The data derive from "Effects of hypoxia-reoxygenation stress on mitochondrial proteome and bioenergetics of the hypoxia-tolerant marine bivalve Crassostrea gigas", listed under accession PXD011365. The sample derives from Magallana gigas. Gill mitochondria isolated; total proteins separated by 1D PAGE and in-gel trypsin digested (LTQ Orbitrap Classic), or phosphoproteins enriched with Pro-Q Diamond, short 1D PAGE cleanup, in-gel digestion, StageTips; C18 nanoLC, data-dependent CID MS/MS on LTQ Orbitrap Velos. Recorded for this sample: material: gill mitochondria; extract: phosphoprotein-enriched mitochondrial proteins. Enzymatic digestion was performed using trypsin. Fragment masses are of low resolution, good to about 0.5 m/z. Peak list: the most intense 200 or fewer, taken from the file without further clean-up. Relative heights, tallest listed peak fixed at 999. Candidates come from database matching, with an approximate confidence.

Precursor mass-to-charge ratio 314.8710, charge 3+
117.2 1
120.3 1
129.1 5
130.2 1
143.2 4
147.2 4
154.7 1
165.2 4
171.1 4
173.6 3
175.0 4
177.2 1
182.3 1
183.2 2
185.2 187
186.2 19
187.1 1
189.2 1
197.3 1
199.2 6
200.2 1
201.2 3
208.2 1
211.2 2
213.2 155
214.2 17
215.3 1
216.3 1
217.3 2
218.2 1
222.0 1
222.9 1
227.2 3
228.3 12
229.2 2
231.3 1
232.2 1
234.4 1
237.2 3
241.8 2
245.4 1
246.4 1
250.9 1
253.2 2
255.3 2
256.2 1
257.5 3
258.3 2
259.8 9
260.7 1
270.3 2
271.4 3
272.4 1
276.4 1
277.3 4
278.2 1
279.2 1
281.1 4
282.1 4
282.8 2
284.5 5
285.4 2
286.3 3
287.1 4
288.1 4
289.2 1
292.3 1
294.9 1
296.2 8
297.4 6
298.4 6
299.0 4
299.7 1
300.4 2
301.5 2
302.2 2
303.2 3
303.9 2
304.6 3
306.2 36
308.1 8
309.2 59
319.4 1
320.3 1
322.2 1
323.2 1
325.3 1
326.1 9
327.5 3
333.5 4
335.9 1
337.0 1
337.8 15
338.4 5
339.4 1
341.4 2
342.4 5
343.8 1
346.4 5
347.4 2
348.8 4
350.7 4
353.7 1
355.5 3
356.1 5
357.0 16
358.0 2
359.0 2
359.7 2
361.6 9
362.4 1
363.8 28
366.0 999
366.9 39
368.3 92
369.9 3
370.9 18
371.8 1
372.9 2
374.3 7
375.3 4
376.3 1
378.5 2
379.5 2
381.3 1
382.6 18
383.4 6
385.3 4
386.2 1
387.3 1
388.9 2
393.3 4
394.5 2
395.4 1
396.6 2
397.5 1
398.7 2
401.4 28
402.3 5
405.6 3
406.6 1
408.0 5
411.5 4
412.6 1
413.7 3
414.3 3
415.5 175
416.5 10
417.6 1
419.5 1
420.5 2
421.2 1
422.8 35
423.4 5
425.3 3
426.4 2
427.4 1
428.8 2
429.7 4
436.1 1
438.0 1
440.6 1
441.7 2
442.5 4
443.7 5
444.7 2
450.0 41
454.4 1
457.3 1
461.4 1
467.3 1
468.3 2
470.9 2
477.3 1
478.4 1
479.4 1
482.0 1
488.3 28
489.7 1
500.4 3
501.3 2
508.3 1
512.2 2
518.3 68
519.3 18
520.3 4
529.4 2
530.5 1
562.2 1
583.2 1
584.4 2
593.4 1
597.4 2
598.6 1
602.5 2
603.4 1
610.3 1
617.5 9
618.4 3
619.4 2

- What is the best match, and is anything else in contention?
  LVLVGDKAK
Confidence: 0.99

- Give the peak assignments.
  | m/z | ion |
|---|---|
| 518.3 | y5 |
| 366.0 | y7^2 |
| 415.5 | y8^2 |
| 185.2 | a2 |
| 213.2 | b2 or b4^2 |
| 519.3 | y5+i |

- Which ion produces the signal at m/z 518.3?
  m/z 518.3, ion y5, the last 5 residues (GDKAK), charge 1+.